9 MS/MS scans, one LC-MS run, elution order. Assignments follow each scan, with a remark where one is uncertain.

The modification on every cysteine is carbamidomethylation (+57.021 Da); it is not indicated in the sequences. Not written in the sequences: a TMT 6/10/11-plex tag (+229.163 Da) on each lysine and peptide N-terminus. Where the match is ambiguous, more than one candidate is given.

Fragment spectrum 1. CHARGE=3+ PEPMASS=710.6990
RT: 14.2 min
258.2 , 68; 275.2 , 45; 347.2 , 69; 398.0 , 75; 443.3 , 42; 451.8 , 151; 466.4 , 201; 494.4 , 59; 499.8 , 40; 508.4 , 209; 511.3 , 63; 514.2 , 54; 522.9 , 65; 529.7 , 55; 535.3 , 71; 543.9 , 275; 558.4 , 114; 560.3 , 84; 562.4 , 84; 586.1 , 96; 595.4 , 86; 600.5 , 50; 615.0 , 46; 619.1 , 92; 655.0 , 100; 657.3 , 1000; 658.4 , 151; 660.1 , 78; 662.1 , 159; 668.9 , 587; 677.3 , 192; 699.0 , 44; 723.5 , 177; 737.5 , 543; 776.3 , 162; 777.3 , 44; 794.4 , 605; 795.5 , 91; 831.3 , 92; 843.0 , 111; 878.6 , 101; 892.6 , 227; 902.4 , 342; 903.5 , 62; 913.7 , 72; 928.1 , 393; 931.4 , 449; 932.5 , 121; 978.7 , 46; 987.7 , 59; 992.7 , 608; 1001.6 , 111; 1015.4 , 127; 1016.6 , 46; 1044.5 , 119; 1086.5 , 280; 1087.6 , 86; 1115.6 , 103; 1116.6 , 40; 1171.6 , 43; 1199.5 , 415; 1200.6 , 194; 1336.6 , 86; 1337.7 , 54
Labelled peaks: nothing assigned
Peptide call: unidentified
Neutral mass: 2129.075 Da

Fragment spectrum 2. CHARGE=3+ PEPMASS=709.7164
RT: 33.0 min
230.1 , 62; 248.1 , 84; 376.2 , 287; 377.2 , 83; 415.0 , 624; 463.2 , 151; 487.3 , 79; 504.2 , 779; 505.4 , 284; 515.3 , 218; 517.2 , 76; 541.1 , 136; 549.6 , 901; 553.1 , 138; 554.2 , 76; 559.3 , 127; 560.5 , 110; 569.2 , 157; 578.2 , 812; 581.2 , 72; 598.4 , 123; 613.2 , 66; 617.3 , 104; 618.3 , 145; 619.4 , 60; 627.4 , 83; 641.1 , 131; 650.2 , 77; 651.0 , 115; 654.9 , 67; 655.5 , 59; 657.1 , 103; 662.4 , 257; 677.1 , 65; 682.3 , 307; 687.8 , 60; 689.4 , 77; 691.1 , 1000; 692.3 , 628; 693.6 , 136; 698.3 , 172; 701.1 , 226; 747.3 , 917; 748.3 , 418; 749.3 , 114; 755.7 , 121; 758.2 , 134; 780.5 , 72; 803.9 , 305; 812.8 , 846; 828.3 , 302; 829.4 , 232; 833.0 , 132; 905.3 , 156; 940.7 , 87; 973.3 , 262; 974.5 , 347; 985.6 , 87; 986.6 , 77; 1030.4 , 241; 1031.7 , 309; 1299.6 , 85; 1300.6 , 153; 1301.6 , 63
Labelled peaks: 376.2: y1 +K, 504.2: y2 +Q, 617.3: y3 +I, 828.3: y5 +PN, 549.6: y8²⁺ +PN[+0.9840]G, 578.2: y9²⁺ +G, 691.1: y11²⁺ +PE, 517.2: b3 +SSI, 618.3: b4 +T, 747.3: b5 +E, 973.3: b7 +PE, 1030.4: b8 +G, 1299.6: b11 +PN[+0.9840]G, 650.2: b11²⁺, 812.8: b14²⁺ +PNI, 641.1: b11-H2O²⁺, 755.7: b13²⁺ or y12²⁺, 377.2: y1 isotope, 505.4: y2 isotope, 619.4: b4 isotope, 748.3: b5 isotope
Peptide call: SSITEPEGPN[+0.9840]GPNIQK
Estimated confidence: 0.95
Next best: SSITEPEGPNGPN[+0.9840]IQK, 0.05
Same sequence; the site is what is uncertain.
Molecular formula: C86[13C]8H153N21[15N]2O32
Cleavages seen: 9 of 15
Neutral mass: 2126.127 Da
Order taken from the database: S1-I3, P6-E7, P9-G11, P12-N13

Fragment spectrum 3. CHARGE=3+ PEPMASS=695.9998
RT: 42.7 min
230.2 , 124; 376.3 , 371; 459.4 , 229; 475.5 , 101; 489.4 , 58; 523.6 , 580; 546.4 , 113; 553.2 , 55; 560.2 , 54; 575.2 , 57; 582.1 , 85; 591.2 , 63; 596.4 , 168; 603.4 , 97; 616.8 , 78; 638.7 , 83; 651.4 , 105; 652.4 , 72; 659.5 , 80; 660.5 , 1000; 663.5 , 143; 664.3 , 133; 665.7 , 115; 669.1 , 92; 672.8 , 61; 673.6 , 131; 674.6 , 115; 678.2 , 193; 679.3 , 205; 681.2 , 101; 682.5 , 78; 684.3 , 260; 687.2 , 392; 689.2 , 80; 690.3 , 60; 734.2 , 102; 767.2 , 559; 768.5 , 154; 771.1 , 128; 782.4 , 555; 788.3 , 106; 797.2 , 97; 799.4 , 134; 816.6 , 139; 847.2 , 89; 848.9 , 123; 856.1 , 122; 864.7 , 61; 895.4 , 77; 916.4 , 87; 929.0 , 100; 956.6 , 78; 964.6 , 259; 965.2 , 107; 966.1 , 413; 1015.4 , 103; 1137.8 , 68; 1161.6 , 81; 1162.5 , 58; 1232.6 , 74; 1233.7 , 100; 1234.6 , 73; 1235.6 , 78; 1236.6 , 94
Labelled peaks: nothing assigned
Peptide call: no confident match
Neutral mass: 2084.978 Da

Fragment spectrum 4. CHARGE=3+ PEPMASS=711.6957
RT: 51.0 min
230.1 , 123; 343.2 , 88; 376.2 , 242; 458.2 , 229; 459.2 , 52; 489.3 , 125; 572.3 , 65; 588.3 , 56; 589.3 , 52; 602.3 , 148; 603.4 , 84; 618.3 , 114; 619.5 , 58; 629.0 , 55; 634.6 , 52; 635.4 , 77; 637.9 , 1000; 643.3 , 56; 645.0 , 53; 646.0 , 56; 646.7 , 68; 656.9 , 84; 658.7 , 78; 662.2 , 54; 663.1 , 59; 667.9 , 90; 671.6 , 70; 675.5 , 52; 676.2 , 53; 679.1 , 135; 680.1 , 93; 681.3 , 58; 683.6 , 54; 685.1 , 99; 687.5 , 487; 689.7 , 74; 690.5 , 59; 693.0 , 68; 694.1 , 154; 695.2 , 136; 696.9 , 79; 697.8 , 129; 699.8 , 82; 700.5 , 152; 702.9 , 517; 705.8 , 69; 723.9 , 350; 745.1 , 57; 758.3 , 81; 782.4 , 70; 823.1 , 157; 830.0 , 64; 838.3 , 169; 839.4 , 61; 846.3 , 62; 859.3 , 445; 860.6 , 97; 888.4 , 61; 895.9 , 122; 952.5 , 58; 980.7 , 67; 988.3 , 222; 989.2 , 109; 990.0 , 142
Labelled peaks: 376.2: y1 +K, 489.3: y2 +L, 618.3: y3 +E, 637.9: y9²⁺, 723.9: y11²⁺ +GD, 838.3: y13²⁺ +ND, 895.9: y14²⁺ +D, 343.2: b1 +I, 458.2: b2 +D, 572.3: b3 +N, 687.5: b4 +D, 859.3: b6 +GD, 758.3: b12²⁺, 823.1: b13²⁺ +E, 459.2: b2 isotope, 619.5: y3 isotope
Peptide call: IDNDGDGFVTTEELK with a sodium ion in place of a proton (+21.982 Da); the site is not settled
Estimated confidence: 0.90
Neutral mass: 2132.065 Da

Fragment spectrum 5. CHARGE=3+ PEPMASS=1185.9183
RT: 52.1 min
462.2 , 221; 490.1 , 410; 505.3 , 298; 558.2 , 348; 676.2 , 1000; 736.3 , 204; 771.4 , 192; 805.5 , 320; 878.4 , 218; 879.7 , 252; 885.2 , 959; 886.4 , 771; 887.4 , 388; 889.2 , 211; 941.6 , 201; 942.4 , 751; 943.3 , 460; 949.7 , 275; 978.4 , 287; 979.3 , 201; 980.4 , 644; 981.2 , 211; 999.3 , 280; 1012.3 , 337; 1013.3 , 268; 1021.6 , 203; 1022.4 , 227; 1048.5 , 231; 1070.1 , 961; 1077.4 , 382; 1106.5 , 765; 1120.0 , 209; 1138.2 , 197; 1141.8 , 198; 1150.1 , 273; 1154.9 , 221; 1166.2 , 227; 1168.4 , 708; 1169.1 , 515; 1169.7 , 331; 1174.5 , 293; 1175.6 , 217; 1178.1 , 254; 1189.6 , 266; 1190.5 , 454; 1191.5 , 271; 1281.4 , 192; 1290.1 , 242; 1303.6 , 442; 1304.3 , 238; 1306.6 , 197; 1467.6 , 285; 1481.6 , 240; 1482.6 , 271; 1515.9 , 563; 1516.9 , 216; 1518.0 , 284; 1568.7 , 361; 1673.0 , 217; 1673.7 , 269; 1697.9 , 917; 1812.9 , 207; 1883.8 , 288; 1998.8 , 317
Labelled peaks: 505.3: y2 +EK, 878.4: y5 +EED, 490.1: y6²⁺ +T, 1189.6: y8 +PI, 1304.3: y9 +D, 1673.0: y13, 558.2: b3 +RGD, 1048.5: b7, 1883.8: b16, 942.4: b16²⁺, 978.4: b17²⁺ +A, 1021.6: b18²⁺ +S, 1070.1: b19²⁺ +P, 885.2: b15²⁺ or b6
Peptide call: RGDVIDYSSSGVSTN[+0.9840]DASPLDPITEEDEK
Estimated confidence: 0.25
Next best: R[+0.9840]GDVIDYSSSGVSTNDASPLDPITEEDEK, 0.10; RGDVIDYSSSGVSTNDASPLDPITEEDEK selected as M+1, 0.05; anything else, 0.60
Neutral mass: 3554.733 Da

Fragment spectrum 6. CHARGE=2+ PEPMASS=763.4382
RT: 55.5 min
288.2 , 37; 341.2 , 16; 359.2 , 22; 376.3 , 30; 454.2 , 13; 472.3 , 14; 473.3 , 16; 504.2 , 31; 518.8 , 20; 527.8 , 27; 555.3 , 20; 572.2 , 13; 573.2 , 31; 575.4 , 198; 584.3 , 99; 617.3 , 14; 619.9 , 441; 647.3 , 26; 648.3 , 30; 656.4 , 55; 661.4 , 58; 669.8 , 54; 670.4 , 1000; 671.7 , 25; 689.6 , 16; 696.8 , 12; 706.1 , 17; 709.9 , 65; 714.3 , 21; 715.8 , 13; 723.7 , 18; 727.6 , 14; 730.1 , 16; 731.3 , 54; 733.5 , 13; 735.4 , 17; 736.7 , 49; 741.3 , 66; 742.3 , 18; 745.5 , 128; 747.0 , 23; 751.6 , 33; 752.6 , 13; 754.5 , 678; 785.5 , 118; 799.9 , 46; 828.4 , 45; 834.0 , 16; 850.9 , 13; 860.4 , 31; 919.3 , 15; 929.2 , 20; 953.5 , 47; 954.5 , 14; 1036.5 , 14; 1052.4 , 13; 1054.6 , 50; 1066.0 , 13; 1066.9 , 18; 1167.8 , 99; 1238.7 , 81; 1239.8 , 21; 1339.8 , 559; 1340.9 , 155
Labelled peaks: 288.2: y3 +TPA, 359.2: y4 +A, 573.2: y6 +TI, 741.3: y8 +PA, 714.3: b4, 785.5: b5 +A, 953.5: b7 +PA, 1054.6: b8 +T, 1167.8: b9 +I, 1238.7: b10 +A, 1339.8: b11 +T, 555.3: y6-H2O, 754.5: precursor-H2O²⁺, 742.3: y8 isotope, 954.5: b7 isotope, 1239.8: b10 isotope, 1340.9: b11 isotope
Peptide call: IIEEAPATIATPA
Estimated confidence: 0.99
Molecular formula: C66[13C]4H117N14[15N]O22
Cleavages seen: 7 of 12
Neutral mass: 1524.862 Da
Order taken from the database: I1-E4, P6-A7, P12-A13

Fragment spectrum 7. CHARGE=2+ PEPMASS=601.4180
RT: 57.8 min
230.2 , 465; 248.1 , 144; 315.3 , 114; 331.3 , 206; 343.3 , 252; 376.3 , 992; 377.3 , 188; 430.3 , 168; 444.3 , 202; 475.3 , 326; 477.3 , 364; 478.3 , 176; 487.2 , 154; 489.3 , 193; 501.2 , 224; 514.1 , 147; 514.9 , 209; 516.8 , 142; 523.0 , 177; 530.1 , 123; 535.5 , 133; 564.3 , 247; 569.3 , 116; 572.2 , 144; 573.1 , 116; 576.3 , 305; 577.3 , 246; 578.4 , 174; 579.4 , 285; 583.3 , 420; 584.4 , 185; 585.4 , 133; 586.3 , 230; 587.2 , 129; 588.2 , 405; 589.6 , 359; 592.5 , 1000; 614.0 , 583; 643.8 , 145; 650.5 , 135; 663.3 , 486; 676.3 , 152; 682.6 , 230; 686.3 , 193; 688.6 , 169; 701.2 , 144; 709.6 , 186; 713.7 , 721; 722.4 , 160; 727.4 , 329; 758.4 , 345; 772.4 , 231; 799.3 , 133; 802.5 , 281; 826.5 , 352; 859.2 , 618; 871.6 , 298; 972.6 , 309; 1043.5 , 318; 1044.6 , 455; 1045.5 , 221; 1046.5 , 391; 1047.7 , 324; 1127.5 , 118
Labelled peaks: 376.3: y1 +K, 475.3: y2 +V, 588.2: y3 +L, 758.4: y5 +AV, 871.6: y6 +L, 331.3: b1 +T, 444.3: b2 +L, 727.4: b5 +AVL, 826.5: b6 +V, 487.2: a3, 592.5: precursor-H2O²⁺, 377.3: y1 isotope
Peptide call: TLAVLVK
Estimated confidence: 0.40
Next best: TLGLLVK, 0.25; anything else, 0.35
The evidence is split between these peptides.
Neutral mass: 1200.821 Da

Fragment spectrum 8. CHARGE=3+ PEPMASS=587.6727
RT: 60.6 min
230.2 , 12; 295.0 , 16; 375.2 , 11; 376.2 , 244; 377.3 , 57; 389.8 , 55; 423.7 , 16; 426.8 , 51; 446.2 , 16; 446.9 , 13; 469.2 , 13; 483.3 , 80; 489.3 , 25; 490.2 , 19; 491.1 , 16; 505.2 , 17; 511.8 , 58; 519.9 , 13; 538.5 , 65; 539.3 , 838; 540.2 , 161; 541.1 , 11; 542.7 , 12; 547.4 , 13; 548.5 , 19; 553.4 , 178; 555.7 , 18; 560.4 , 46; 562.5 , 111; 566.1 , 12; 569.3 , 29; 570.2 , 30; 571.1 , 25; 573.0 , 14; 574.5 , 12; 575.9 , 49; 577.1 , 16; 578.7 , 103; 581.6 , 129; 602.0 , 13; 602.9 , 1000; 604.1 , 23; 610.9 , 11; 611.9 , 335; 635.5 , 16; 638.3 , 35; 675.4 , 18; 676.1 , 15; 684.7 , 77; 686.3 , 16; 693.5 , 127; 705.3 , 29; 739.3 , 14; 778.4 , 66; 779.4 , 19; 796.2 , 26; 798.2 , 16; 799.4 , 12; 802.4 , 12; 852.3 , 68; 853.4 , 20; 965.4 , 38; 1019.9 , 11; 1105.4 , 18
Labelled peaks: 376.2: y1 +K, 539.3: y2 +Y, 638.3: y3 +V, 796.2: y5 +GT, 705.3: b4, 852.3: b5 +F, 426.8: b5²⁺, 965.4: b6 +L, 483.3: b6²⁺, 511.8: b7²⁺ +G, 562.5: b8²⁺ +T, 611.9: b9²⁺ +V, 693.5: b10²⁺ +Y, 778.4: y5-H2O, 389.8: y5-H2O²⁺, 553.4: b8-H2O²⁺, 602.9: b9-H2O²⁺, 581.6: precursor-H2O³⁺, 540.2: y2 isotope, 779.4: y5-H2O isotope, 853.4: b5 isotope
Peptide call: M[+15.9949]SIQFLGTVYK
Estimated confidence: 0.99
Molecular formula: C76[13C]8H135N15[15N]2O21S
Cleavages seen: 7 of 10
Neutral mass: 1759.996 Da
Order taken from the database: M1-Q4

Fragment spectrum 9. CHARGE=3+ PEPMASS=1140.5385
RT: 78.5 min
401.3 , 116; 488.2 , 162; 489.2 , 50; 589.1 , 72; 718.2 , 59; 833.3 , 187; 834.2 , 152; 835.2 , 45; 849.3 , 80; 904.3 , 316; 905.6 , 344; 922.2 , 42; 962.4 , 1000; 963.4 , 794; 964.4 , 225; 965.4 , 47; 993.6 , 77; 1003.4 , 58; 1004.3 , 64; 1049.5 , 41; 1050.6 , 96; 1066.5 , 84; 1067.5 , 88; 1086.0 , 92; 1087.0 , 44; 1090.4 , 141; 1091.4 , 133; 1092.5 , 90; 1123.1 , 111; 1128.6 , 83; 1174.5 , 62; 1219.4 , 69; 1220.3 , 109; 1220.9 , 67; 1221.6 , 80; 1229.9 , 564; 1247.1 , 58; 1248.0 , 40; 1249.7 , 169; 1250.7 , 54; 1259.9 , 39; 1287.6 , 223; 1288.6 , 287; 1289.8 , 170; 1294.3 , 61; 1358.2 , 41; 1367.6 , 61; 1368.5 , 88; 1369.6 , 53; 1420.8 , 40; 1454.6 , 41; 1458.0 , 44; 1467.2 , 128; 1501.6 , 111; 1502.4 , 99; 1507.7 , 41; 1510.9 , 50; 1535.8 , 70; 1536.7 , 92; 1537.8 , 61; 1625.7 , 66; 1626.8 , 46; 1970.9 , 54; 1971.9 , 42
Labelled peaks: 401.3: y3 +PER, 488.2: y4 +S, 589.1: y5 +T, 718.2: y6 +E, 833.3: y7 +D, 904.3: y8 +A, 1003.4: y9 +V, 1090.4: y10 +S, 1219.4: y11 +E, 1066.5: y19²⁺, 1123.1: y20²⁺ +L, 849.3: b6, 962.4: b7 +I, 1174.5: b9 +PD, 1287.6: b10 +L, 1367.6: b11-NH3, 489.2: y4 isotope
Peptide call: FASAENIPDLPYDYSSSLESVADETSPER selected as M+1
Estimated confidence: 0.75
Next best: anything else, 0.25
Neutral mass: 3418.594 Da (M+1 peak)

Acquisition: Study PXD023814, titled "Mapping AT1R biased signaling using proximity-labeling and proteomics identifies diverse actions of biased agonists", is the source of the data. Sample source (organism): Homo sapiens. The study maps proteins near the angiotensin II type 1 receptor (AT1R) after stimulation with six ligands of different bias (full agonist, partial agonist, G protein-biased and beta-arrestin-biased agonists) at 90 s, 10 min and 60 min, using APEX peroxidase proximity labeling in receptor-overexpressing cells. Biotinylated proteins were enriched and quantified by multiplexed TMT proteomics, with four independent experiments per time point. Conditions of this sample: material: cells (streptavidin-enriched proximity-labeled proteins); genotype: doxycycline-inducible AT1R-APEX overexpression; extract: biotin-streptavidin enrichment; method: TMT multiplexed labeling, Orbitrap. The protein sample was treated with trypsin for digestion. Fragmentation was done with CID. MS2 resolution: low (0.5 m/z tolerance).